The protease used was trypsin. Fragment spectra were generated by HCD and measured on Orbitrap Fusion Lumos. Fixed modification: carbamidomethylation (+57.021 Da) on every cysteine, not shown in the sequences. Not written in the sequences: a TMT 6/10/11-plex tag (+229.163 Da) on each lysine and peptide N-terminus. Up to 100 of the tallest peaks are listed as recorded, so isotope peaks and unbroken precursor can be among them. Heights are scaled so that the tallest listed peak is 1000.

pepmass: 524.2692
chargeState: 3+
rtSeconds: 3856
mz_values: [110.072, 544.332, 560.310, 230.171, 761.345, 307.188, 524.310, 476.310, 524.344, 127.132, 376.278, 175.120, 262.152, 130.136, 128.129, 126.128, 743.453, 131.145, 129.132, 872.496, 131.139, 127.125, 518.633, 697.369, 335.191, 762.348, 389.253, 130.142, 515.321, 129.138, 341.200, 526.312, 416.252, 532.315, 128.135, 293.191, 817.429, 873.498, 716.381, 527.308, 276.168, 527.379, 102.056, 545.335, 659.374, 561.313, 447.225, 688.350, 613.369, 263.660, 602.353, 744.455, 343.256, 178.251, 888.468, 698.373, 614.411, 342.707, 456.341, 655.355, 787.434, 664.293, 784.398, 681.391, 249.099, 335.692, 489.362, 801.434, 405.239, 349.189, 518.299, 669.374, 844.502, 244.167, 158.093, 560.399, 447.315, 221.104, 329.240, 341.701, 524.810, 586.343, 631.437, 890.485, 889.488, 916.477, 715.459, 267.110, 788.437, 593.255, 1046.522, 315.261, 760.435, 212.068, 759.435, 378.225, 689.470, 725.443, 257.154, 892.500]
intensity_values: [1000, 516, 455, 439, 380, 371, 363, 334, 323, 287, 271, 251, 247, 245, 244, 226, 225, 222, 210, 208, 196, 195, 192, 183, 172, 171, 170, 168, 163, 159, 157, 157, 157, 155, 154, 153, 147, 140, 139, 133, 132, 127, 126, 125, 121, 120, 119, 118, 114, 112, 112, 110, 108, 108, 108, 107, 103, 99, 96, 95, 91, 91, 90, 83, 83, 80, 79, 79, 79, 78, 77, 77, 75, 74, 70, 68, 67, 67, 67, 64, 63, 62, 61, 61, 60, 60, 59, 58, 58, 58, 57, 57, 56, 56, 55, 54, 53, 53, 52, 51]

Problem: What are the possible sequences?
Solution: CGLHIPAESDSR
Probability correct: 99%
Runners-up: none

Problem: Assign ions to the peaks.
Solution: 102.056 (imm(E)), 110.072 (imm(H)), 126.128 (reporter), 127.125 (reporter), 127.132 (reporter), 128.129 (reporter), 128.135 (reporter), 129.132 (reporter), 129.138 (reporter), 130.136 (reporter), 130.142 (reporter), 131.139 (reporter), 131.145 (reporter), 158.093 (y1-NH3), 175.120 (y1), 230.171 (tag ion), 262.152 (y2), 349.189 (b4++), 447.225 (b2), 532.315 (a3), 560.310 (b3), 561.313 (b3 iso1), 593.255 (y5), 664.293 (y6), 669.374 (a4), 697.369 (b4), 698.373 (b4 iso1), 761.345 (y7), 762.348 (y7 iso1), 889.488 (b6-H2O), 890.485 (b6-H2O iso1)

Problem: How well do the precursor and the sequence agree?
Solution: Calculation gives m/z 524.2664, hence an error of +5.4 ppm.